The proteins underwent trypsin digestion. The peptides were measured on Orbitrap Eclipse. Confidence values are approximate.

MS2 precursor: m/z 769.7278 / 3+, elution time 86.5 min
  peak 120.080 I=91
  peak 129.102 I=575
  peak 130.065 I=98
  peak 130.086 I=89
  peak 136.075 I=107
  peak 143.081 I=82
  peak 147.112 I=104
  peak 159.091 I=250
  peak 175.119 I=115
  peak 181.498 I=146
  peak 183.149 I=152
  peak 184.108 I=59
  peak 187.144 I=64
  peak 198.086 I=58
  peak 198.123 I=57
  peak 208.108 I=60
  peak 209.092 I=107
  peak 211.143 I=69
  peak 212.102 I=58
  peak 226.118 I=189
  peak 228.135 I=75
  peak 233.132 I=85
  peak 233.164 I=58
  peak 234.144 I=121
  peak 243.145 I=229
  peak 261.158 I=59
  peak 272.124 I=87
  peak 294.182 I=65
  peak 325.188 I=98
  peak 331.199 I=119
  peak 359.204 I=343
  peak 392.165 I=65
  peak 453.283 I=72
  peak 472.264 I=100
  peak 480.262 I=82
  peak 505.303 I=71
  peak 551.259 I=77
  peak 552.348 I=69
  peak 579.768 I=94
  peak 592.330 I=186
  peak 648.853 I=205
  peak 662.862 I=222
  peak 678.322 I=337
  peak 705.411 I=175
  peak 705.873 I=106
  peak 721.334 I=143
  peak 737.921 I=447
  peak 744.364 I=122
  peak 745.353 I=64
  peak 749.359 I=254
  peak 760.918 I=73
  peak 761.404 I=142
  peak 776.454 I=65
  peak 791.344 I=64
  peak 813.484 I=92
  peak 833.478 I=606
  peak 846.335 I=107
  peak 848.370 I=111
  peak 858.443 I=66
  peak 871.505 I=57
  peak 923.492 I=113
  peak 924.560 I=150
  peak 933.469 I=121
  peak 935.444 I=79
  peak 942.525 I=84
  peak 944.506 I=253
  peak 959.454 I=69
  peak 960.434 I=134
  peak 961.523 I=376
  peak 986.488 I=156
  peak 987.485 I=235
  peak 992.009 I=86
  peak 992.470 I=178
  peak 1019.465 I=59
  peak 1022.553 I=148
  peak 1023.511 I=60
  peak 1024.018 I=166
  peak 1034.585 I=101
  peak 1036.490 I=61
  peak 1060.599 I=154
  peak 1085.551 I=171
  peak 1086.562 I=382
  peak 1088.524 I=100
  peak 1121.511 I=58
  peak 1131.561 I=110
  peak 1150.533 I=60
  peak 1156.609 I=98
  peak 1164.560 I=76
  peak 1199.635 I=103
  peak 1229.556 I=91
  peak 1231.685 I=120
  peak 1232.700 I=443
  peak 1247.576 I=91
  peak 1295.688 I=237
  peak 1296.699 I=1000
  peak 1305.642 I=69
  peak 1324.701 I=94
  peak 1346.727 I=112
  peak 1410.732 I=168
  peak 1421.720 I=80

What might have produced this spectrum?
- AAELC[Carbamidomethyl]M[Oxidation]VGLGTGAVQGALSSSLAK, probability 0.99

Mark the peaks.
833.478 is y9, 129.102 is y1-H2O, 961.523 is y10, 944.506 is y10-NH3, 592.330 is y6, 705.411 is y7, 1060.599 is y11, 1346.727 is y15, 848.370 is b8, 147.112 is y1, 472.264 is y10-H2O++, 1229.556 is b13-H2O, 1247.576 is b13, 130.086 is y1-NH3, 272.124 is b3, 143.081 is b2, 505.303 is y5, 776.454 is y8, 791.344 is b7

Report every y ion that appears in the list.
y1, y5, y6, y7, y8, y9, y10, y11 and y15.

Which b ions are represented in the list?
b2, b3, b7, b8 and b13.